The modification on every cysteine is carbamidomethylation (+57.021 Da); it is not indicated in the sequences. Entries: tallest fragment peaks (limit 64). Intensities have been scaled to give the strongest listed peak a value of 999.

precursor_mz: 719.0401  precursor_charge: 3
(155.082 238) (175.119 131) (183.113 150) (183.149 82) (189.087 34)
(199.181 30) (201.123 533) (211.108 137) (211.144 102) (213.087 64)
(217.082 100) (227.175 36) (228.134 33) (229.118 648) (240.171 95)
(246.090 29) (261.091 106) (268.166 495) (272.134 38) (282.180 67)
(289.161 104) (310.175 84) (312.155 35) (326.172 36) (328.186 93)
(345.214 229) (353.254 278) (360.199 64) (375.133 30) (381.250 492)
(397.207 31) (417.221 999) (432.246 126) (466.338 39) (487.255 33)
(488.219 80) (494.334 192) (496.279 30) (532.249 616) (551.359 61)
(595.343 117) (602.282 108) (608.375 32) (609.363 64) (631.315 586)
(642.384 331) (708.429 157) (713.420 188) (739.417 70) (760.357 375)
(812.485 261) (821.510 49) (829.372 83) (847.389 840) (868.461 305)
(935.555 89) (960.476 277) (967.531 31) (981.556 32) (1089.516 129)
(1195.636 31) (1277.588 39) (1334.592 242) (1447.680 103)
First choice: EVVPGLIIGGMELSEVDGANR (firm, 99%)
Mods: none
Theoretical neutral mass: 2154.0991 Da
Precursor error: -0.3 ppm
Cleavages seen: 17 of 20
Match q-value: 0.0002
Annotation:
  175.119 y1
  289.161 y2
  360.199 y3
  417.221 y4
  532.249 y5
  631.315 y6
  760.357 y7
  847.389 y8
  960.476 y9
  1089.516 y10
  1277.588 y12
  1334.592 y13
  1447.680 y14
  229.118 b2
  328.186 b3
  595.343 b6
  708.429 b7
  821.510 b8
  935.555 b10
  1195.636 b12
  272.134 y2-NH3
  829.372 y8-H2O
  211.108 b2-H2O
  310.175 b3-H2O
  201.123 a2
  155.082 internal PG
  189.087 internal SE-CO
  199.181 internal LI-CO
  217.082 internal SE
  227.175 internal LI
  228.134 internal IGG
  246.090 internal GGM
  261.091 internal ME
  268.166 internal PGL
  375.133 internal GGME
  381.250 internal PGLI
  494.334 internal PGLII
  551.359 internal PGLIIG

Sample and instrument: Sample origin: Verticillium dahliae JR2. The sample: strain: JR2; material: mycelium; medium: potato dextrose medium; time: 5 days growth; extract: GFP-Trap pull-down eluate. The digesting enzyme was trypsin. Instrument of acquisition: Q Exactive HF. Fragment peaks have been charge-reduced to 1+ wherever their charge could be determined.